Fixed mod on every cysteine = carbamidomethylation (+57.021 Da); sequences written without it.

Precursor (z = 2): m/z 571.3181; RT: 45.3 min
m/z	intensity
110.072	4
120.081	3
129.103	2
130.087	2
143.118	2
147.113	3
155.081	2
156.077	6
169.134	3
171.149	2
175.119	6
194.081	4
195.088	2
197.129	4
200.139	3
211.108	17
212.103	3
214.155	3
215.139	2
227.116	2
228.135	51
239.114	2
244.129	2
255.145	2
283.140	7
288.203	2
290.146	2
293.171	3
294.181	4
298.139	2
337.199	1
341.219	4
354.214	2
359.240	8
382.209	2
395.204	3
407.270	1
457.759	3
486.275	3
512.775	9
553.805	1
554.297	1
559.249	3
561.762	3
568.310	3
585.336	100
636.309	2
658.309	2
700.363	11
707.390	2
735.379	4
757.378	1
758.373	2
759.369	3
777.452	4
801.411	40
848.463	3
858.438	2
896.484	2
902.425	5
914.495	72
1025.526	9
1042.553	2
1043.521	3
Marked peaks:
y_1	175.119
internal-IT-18	197.129
a_2	200.139
b_2-17	211.108
internal-IT	215.139
b_2	228.135
y_2	288.203
y_5(2+)	293.171
internal-PEA	298.139
b_3	341.219
y_3	359.240
y_9-18(2+)	512.775
y_5-17	568.310
y_5	585.336
y_6	700.363
y_7	801.411
y_8-18	896.484
y_8	914.495
y_9-17	1025.526
y_9	1042.553
Match: VQITDPEALR
Match probability: 90%
Modified residues: none
Calculated monoisotopic mass: 1140.6139 Da
Precursor error: +6.8 ppm
Matched intensity: 74%
Cleavages seen: 8 of 9
Apparently also in the isolation window: GLGHGDVVLFK, 2+, precursor 571.32. Ions: y_1 147.113, y_2 294.181, b_7 636.309, b_8 735.379, y_7 777.452, b_9 848.463

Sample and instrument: The sample analysed here came from Moorella thermoacetica ATCC 39073. Conditions of this sample: strain: ATCC 39073. Proteolysis was carried out with trypsin. Precursors were fragmented using HCD; instrument: Orbitrap Fusion Lumos.